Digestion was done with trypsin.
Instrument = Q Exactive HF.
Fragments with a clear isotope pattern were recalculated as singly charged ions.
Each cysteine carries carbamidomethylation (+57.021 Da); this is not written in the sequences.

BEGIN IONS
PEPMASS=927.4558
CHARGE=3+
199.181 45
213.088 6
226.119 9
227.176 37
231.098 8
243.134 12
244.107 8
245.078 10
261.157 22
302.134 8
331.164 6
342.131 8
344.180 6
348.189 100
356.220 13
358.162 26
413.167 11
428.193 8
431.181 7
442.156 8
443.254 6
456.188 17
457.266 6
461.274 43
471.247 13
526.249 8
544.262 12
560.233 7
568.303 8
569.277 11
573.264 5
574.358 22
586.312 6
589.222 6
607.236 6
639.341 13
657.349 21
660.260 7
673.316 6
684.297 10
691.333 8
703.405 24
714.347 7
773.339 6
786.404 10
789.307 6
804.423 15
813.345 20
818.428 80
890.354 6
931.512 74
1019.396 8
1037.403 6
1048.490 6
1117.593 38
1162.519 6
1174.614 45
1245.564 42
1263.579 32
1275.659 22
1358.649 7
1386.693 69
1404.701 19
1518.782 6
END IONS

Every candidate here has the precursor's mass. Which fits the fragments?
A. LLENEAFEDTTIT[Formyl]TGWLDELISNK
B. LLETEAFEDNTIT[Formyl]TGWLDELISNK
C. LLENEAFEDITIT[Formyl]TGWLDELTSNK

(B)

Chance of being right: 0.90
Fragment assignments: a2 (199.181); internal-ET-H2O (213.088); b2 (227.176); internal-ET (231.098); internal-LE (243.134); internal-GW (244.107); internal-ED (245.078); y2 (261.157); internal-TEA (302.134); y3-NH3 (331.164); internal-LET (344.180); y3 (348.189); b3 (356.220); internal-LDE (358.162); internal-ETEA (431.181); internal-ELIS (443.254); b4 (457.266); y4 (461.274); internal-LDEL (471.247); b5-H2O (568.303); y5 (574.358); b5 (586.312); b6-H2O (639.341); b6 (657.349); y6 (703.405); b7-H2O (786.404); b7 (804.423); y7 (818.428); y8 (931.512); b9 (1048.490); y9 (1117.593); y10 (1174.614); b11-H2O (1245.564); b11 (1263.579); y11 (1275.659); b12-H2O (1358.649); y12-H2O (1386.693); y12 (1404.701)